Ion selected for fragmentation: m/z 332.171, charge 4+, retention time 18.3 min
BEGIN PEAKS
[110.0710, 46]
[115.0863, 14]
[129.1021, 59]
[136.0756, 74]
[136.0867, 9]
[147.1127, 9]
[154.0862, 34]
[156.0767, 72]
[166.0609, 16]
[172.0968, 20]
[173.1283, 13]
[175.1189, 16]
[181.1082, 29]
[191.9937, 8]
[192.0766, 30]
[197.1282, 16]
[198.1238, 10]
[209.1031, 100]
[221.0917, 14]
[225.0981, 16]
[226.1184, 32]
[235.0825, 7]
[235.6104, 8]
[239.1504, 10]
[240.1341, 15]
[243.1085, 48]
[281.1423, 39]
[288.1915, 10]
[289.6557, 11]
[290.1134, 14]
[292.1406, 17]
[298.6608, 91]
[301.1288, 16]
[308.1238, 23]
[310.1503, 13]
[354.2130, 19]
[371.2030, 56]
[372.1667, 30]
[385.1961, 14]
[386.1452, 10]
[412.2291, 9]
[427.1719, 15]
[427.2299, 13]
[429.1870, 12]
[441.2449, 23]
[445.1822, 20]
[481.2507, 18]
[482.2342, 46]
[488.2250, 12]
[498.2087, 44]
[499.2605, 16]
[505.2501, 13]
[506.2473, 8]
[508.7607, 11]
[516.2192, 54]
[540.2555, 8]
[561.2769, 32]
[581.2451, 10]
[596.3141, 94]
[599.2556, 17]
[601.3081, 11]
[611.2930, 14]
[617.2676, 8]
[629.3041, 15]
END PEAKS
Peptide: TAHYGSLPQKSH, very strong
Modified residues: none
Formula: C58H88N18O18
Monoisotopic mass: 1324.6524 Da
Share of listed intensity explained: 64%
Cleavages seen: 9 of 11
Measured neutral mass: 1324.655 Da
Stretches of unproven order: T1-A2, G5-S6
Fragment annotation:
BEGIN PEAKS
[110.0710, 46] (imm. H)
[115.0863, 14] (?)
[129.1021, 59] (?)
[136.0756, 74] (imm. Y)
[136.0867, 9] (?)
[147.1127, 9] (?)
[154.0862, 34] (?)
[156.0767, 72] (y1)
[166.0609, 16] (?)
[172.0968, 20] (?)
[173.1283, 13] (?)
[175.1189, 16] (?)
[181.1082, 29] (internal AH-CO)
[191.9937, 8] (?)
[192.0766, 30] (?)
[197.1282, 16] (?)
[198.1238, 10] (internal PQ-CO)
[209.1031, 100] (internal AH)
[221.0917, 14] (internal YG)
[225.0981, 16] (y2-H2O)
[226.1184, 32] (internal PQ)
[235.0825, 7] (?)
[235.6104, 8] (?)
[239.1504, 10] (?)
[240.1341, 15] (?)
[243.1085, 48] (y2)
[281.1423, 39] (?)
[288.1915, 10] (?)
[289.6557, 11] (y5-H2O 2+)
[290.1134, 14] (internal YGS-H2O)
[292.1406, 17] (b3-H2O)
[298.6608, 91] (y5 2+)
[301.1288, 16] (internal HY)
[308.1238, 23] (internal YGS)
[310.1503, 13] (b3)
[354.2130, 19] (internal PQK)
[371.2030, 56] (y3)
[372.1667, 30] (internal AHY)
[385.1961, 14] (y10 3+)
[386.1452, 10] (?)
[412.2291, 9] (?)
[427.1719, 15] (?)
[427.2299, 13] (y8 2+)
[429.1870, 12] (internal AHYG)
[441.2449, 23] (internal PQKS)
[445.1822, 20] (internal HYGS)
[481.2507, 18] (y4-H2O)
[482.2342, 46] (y4-NH3)
[488.2250, 12] (?)
[498.2087, 44] (?)
[499.2605, 16] (y4)
[505.2501, 13] (?)
[506.2473, 8] (?)
[508.7607, 11] (y9 2+)
[516.2192, 54] (?)
[540.2555, 8] (?)
[561.2769, 32] (?)
[581.2451, 10] (?)
[596.3141, 94] (y5)
[599.2556, 17] (b6-H2O)
[601.3081, 11] (?)
[611.2930, 14] (?)
[617.2676, 8] (b6)
[629.3041, 15] (?)
END PEAKS

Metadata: Taxonomy: Homo sapiens. Experimental condition: clinical group: histologically normal; time: adult; material: spinal cord; extract: basic reversed-phase peptide fractionation; method: basic reversed-phase fractionation, LTQ Orbitrap Elite; fraction: 19. The spectra were recorded with HCD fragmentation.